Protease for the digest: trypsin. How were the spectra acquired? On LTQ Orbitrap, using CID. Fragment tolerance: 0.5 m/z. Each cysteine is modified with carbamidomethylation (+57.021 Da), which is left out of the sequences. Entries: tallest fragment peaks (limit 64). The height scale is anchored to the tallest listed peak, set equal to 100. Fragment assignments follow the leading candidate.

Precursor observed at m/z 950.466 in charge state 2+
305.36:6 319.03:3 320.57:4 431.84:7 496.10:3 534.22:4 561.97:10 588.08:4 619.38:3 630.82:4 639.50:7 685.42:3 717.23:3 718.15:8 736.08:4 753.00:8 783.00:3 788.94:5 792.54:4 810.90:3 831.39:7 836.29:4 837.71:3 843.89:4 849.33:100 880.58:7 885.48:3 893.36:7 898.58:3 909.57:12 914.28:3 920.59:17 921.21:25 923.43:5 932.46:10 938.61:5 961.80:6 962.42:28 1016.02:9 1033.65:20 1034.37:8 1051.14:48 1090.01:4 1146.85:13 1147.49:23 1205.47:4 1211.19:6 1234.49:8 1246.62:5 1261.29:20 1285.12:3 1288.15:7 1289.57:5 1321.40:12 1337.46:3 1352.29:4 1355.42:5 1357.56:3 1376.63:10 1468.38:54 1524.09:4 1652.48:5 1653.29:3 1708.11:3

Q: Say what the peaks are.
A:
849.33	y7
962.42	y8 +L
1147.49	y10 +GQ
1234.49	y11 +S
1321.40	y12 +S
1468.38	y13 +F
893.36	y16++ +GFI
319.03	b3 +NGF
753.00	b7
1051.14	b10 +GQL
1261.29	b12 +PI
1376.63	b13 +D
1652.48	b15 +M[Oxidation]E
561.97	b5-NH3
736.08	b7-NH3
921.21	b9-NH3
1034.37	b10-NH3
1653.29	b15 iso1

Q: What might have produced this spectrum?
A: NGFIFSSGQLPIDM[Oxidation]ETK (high)

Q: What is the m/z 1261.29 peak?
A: The peak at m/z 1261.29 is b12: the first 12 residues (NGFIFSSGQLPI), charge 1+.

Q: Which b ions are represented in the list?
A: b3, b7, b10, b12, b13 and b15.

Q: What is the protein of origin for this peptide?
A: 2-iminobutanoate/2-iminopropanoate deaminase (C8U37_10514, A0A2T5IMY2), residues 24 to 40.